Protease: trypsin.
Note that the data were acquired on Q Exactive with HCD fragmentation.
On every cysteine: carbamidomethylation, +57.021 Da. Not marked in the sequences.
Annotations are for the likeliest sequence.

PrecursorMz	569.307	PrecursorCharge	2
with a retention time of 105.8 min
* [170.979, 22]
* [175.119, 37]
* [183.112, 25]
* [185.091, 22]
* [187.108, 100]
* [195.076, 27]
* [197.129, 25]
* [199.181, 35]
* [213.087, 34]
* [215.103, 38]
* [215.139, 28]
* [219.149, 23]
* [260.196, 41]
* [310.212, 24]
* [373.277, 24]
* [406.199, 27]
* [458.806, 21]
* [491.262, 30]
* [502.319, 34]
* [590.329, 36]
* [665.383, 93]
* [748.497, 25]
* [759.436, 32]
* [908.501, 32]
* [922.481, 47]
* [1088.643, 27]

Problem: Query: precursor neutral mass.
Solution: 1136.599 Da, which is the difference m/z − 1.00728 multiplied by 2.

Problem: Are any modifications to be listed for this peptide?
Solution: No, there is none to report.

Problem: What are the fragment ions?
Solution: 213.09 [b2-H2O], 260.20 [y2], 373.28 [y3], 406.20 [internal EIY], 502.32 [y4], 665.38 [y5]

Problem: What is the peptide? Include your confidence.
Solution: ETEIYEILK
Estimated probability: 0.98
Close rivals: nothing close

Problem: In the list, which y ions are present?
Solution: y2, y3, y4 and y5.